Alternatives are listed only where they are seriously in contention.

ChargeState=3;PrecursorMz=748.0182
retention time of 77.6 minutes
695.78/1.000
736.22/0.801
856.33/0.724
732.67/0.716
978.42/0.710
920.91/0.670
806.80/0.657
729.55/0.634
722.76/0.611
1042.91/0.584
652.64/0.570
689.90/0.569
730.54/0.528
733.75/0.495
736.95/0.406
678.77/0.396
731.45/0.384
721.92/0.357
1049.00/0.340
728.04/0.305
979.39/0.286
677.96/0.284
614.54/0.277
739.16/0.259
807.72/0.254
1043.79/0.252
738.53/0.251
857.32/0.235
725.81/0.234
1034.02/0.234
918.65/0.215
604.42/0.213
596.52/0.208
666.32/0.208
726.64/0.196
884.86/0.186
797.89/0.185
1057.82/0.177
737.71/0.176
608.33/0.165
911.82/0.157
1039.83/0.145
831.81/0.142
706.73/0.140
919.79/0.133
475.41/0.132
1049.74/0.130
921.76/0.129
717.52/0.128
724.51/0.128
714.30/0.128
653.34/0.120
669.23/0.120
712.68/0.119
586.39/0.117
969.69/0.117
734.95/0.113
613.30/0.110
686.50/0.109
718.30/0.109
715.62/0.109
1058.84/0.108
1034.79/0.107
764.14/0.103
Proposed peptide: GTEDEVEKYSE(cam)SVKEAQEK
Assignment confidence: low, 60%
Alternative assignments: GTEDEVE(cam)KYSESVKEAQEK (very low, 10%)
Measured neutral mass: 2241.033 Da
Interpreted peaks for the first candidate:
856.33,y14^2
978.42,y16^2
920.91,y15^2
806.80,y13^2
1042.91,y17^2
652.64,y16^3
677.96,y11^2
918.65,y8
604.42,y5
596.52,y10^2
919.79,y8 13C
475.41,y4

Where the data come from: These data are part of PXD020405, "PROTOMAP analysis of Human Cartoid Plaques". The sample was taken from Homo sapiens. The study compares the proteome of ruptured (ulcerated) regions of human carotid atherosclerotic plaques with stable plaque tissue from the same specimens, using the PROTOMAP approach. Experimental condition: material: carotid atherosclerotic plaque tissue; clinical group: carotid atherosclerosis; method: SDS-PAGE in-gel tryptic digest, label-free LC-MS/MS; fraction: gel band 14. Digest: trypsin. Precursors were fragmented using CID. Fragment m/z values are accurate only to about 0.5.